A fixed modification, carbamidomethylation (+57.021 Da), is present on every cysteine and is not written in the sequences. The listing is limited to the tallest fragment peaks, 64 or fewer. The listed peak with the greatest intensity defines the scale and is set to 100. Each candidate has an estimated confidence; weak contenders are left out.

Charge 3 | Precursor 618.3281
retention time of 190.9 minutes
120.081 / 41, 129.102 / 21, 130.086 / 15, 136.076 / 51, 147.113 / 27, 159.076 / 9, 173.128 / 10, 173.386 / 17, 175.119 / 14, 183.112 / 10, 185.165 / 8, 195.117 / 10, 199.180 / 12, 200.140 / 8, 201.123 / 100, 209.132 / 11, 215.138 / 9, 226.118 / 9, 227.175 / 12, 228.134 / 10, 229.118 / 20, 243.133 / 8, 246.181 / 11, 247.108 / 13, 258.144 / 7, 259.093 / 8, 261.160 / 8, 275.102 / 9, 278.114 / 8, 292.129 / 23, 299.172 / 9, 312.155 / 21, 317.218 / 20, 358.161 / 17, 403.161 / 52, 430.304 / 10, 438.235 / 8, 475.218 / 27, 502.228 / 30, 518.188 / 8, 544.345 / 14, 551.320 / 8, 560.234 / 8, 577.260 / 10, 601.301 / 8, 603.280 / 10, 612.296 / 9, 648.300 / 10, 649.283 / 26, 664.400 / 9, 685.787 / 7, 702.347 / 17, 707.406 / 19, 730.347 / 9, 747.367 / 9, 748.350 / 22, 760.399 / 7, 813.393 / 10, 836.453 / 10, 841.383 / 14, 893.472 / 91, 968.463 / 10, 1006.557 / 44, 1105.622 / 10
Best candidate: DLT[Formyl]YQVVLGEYNLAVK [moderate]
Precursor neutral mass: 1851.962 Da
Matched peaks: 147.11 [y1], 246.18 [y2], 317.22 [y3], 430.30 [y4], 544.35 [y5], 707.41 [y6], 836.45 [y7], 893.47 [y8], 1006.56 [y9], 1105.62 [y10], 229.12 [b2], 358.16 [b3], 649.28 [b5], 748.35 [b6], 129.10 [y1-18], 130.09 [y1-17], 438.24 [y8-18(2+)], 730.35 [b6-18], 201.12 [a2], 200.14 [int(QV-28)], 215.14 [int(LT[Formyl]-28)], 228.13 [int(QV)], 243.13 [int(LT[Formyl])], 278.11 [int(YN)], 292.13 [int(YQ)], 299.17 [int(NLA)], 136.08 [Y immonium]

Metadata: Protein cleavage by trypsin. Mass spectrometer Orbitrap Fusion, fragmentation HCD.